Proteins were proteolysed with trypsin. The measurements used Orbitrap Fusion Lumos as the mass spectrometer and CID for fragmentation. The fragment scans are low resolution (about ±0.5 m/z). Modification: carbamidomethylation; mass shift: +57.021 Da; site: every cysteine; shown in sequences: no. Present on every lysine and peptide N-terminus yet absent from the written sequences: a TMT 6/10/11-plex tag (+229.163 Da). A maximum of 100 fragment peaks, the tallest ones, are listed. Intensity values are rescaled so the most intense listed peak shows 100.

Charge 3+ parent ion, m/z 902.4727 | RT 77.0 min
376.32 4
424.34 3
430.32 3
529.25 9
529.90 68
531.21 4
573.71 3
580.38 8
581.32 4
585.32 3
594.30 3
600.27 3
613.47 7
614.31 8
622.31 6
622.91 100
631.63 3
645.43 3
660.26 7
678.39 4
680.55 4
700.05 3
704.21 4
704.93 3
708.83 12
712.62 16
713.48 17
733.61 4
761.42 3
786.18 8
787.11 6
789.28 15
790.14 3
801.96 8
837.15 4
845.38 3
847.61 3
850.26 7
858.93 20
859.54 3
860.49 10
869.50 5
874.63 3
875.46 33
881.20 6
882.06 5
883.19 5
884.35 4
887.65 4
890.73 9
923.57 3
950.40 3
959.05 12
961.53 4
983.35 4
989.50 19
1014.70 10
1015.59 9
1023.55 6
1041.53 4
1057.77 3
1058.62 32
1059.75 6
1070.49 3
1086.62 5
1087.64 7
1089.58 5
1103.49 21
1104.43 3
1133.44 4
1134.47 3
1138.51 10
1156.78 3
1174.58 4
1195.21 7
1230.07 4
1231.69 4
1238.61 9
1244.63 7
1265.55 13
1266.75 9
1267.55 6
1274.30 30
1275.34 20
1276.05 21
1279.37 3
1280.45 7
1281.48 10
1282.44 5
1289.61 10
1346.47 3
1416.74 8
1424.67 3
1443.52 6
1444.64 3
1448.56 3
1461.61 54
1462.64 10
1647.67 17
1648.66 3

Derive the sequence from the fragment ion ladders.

In neutral form, the 3+ precursor at m/z 902.4727 has a mass of 2704.396 Da.

Take water plus a proton (19.018) as the start and read the y series from the C-terminus:
y1 376.32: +357.30 = K(+229.16)
y2 733.61: +357.29 = K(+229.16)
y3 847.61: +114.00 = N
y4 961.53: +113.92 = N
y5 1058.62: +97.09 = P
y 1244.63: +186.01 = a gap that may be W, or A + D, or E + G, or S + V (this step gives no order)
y 1416.74: +172.11 = a gap that may be A + T, or D + G (this step gives no order)
Remainder from the last y ion to MH+: 1288.66 = a gap of unknown composition

Take a proton (1.007) as the start and read the b series from the N-terminus:
b2 430.32: +429.31 = a gap that may be A + E, or L/I + S, or T + V, after taking off the terminal +229.16 (this step gives no order)
b3 531.21: +100.89 = T
b4 660.26: +129.05 = E
b5 789.28: +129.02 = E
b6 860.49: +71.21 = A
b7 989.50: +129.01 = E
b8 1103.49: +113.99 = N
b9 1289.61: +186.12 = W
b11 1461.61: +172.00 = a gap that may be A + T, or D + G (this step gives no order)
b 1647.67: +186.06 = a gap that may be W, or A + D, or E + G, or S + V (this step gives no order)

These singly charged ions give only part of the sequence: [429.31]TEEAENW[172.00][186.06]PNNKK.

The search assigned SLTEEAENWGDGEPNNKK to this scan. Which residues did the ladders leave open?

429.31 Da is (+229.16)-SL, whose residues add up to 429.279.
172.00 Da is GD, whose residues add up to 172.048.
186.06 Da is GE, whose residues add up to 186.064.
The whole peptide comes to 2704.391 Da, against 2704.396 measured.

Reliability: high
Explained peaks:
- 622.91: y7^2
- 529.90: y5^2
- 1461.61: b11
- 1058.62: y5
- 1103.49: b8
- 858.93: y11^2
- 989.50: b7
- 1647.67: b13
- 789.28: b5
- 708.83: y9^2
- 959.05: y13^2
- 1289.61: b9
- 1014.70: y14-H2O^2
- 860.49: b6
- 1462.64: b11 M+1
- 1138.51: y16^2
- 1416.74: y9
- 801.96: y10^2
- 1244.63: y7
- 660.26: b4
- 1195.21: y17^2
- 1023.55: y14^2
- 1059.75: y5 M+1
- 376.32: y1
- 531.21: b3
- 961.53: y4
- 733.61: y2
- 847.61: y3
- 790.14: b5 M+1
- 1104.43: b8 M+1
- 761.42: a5
- 1648.66: b13 M+1
- 594.30: y6^2
- 430.32: b2
- 923.57: y12^2